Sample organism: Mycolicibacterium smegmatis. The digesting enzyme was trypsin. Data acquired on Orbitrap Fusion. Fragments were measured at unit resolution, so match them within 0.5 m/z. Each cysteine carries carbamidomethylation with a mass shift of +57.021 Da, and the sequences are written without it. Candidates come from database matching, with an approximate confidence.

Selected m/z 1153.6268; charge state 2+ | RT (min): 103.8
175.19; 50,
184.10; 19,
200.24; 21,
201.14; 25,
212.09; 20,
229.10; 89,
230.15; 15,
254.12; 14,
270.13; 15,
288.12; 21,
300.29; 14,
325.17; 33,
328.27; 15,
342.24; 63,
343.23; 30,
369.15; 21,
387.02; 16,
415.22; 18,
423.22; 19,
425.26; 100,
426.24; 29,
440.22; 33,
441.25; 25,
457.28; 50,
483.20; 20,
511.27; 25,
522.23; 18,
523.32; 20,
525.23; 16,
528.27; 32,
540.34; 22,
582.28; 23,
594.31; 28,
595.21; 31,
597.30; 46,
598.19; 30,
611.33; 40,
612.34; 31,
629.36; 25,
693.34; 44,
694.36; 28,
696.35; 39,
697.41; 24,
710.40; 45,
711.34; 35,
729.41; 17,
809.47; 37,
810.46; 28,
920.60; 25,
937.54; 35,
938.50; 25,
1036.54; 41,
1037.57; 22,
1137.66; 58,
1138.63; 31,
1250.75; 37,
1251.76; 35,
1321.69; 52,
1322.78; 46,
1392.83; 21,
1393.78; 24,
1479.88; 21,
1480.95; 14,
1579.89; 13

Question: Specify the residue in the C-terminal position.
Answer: Arginine, i.e. R.

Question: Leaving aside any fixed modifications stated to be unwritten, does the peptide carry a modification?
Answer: No, nothing to report.

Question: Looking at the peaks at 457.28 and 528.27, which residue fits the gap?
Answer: Subtraction gives 70.99, which matches the residue mass of alanine (A) (71.04).

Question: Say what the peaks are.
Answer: 175.19 = y1, 201.14 = a2, 212.09 = b2-NH3, 229.10 = b2, 270.13 = y2-H2O, 288.12 = y2, 325.17 = b3-NH3, 342.24 = b3, 425.26 = y3, 426.24 = y3 13C, 440.22 = b4-NH3, 457.28 = b4, 511.27 = b5-NH3, 522.23 = y4-H2O, 523.32 = y4-NH3, 528.27 = b5, 540.34 = y4, 597.30 = y5, 611.33 = b6-H2O, 629.36 = b6, 696.35 = y6, 710.40 = b7-H2O, 809.47 = y7, 920.60 = y8-NH3, 937.54 = y8, 938.50 = y8 13C, 1036.54 = y9, 1037.57 = y9 13C, 1137.66 = y10, 1138.63 = y10 13C, 1250.75 = y11, 1251.76 = y11 13C, 1321.69 = y12, 1322.78 = y12 13C, 1392.83 = y13, 1479.88 = y14, 1480.95 = y14 13C

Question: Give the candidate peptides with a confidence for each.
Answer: NNLDATVVSAALTVQIVGDHLR
Confidence in the match: secure

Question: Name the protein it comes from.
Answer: Short chain dehydrogenase (MSMEG_3619, A0QYD4), residues 101 to 122.

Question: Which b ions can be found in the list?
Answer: b2, b3, b4, b5 and b6.

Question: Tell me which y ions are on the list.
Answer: y1, y2, y3, y4, y5, y6, y7, y8, y9, y10, y11, y12, y13 and y14.